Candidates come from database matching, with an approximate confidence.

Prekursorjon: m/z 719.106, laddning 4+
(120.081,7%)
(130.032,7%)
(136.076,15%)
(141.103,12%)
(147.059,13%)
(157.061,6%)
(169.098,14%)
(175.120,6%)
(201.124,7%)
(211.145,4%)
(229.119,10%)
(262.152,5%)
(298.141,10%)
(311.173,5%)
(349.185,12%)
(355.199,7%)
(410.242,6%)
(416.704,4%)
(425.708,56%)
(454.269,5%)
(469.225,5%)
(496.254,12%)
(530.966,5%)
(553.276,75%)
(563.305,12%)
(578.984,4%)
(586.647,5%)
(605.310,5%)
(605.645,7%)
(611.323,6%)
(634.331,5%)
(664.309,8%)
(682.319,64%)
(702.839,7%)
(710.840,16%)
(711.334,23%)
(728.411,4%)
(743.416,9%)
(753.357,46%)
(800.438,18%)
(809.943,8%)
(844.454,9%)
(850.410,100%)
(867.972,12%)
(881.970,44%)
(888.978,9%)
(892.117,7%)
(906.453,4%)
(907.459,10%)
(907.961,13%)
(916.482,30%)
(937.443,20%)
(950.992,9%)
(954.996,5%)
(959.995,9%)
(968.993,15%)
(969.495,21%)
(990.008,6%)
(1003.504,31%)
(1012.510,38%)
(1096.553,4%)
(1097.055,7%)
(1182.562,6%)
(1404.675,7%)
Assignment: GSPLVGDRKPLHLDGGYC(+71.04)SPAEGFSSR
Confidence: highly likely, 90%
Next best: -
Mods: propionamide on C18
Backbone bonds with an ion: 14 of 26
Protein match: Histone-lysine N-methyltransferase SETD5 (SETD5, Q9C0A6)
Location: 1002-1028
Neutral mass: 2872.395 Da
Order not shown by the fragments: G1-L4, G6-D14
Peaks accounted for:
175.120 y1
262.152 y2
349.185 y3
496.254 y4
553.276 y5
682.319 y6
753.357 y7
850.410 y8
425.708 y8²⁺
937.443 y9
469.225 y9²⁺
355.199 b4
454.269 b5
743.416 b14²⁺
800.438 b16²⁺
881.970 b17²⁺
968.993 b18²⁺
1012.510 b19²⁺
1096.553 b21²⁺
664.309 y6-H2O
416.704 y8-H2O²⁺
959.995 b18-H2O²⁺
1003.504 b19-H2O²⁺
141.103 internal PA-CO
169.098 internal PA
201.124 internal LD-CO
211.145 internal PL
229.119 internal LD
298.141 internal PAE
120.081 immonium F
136.076 immonium Y
969.495 b18²⁺ isotope
1097.055 b21²⁺ isotope

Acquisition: The sample was taken from Homo sapiens. Conditions of this sample: strain: HEK293T; material: cells, anti-FLAG immunoprecipitate (SETD5 gel band); genotype: Flag-SETD5 and OGT overexpression; treatment: Thiamet-G (OGA inhibitor); extract: anti-FLAG immunoprecipitation, in-gel tryptic digest. The peptides result from digestion with trypsin. Spectra were recorded on Orbitrap Fusion Lumos using HCD fragmentation.